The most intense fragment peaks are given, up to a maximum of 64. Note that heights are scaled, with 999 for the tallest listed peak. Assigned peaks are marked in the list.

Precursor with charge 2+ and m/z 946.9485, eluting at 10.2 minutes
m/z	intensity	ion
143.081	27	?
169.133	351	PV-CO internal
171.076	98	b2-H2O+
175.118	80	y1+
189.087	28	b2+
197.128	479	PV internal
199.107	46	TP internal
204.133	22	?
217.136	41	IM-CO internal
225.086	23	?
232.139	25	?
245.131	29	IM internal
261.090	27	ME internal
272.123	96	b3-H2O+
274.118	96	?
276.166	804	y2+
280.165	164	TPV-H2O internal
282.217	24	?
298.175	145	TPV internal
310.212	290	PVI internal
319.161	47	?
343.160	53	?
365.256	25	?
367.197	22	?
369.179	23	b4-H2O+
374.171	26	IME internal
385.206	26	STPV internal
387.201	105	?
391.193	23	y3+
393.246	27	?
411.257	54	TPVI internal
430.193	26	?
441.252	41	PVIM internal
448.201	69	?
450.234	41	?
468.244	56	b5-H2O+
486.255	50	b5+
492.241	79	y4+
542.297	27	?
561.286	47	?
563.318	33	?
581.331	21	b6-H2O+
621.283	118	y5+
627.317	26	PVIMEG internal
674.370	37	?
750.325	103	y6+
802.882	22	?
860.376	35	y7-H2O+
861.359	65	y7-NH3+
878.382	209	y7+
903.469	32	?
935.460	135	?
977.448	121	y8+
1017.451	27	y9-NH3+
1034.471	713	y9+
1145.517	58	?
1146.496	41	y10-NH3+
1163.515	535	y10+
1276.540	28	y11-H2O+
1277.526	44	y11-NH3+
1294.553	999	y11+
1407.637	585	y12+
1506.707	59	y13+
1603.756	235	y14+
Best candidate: TSTPVIMEGVQEETDTR
ID confidence: confident, 99%
Modifications: none | Monoisotopic mass: 1891.8833 Da | Matched intensity: 87% | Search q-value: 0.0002 | Observed mass: 1891.882 Da

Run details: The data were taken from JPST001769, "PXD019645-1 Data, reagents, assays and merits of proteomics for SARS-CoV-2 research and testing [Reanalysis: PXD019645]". Digestion protease: trypsin. Spectrometer: Orbitrap Fusion Lumos.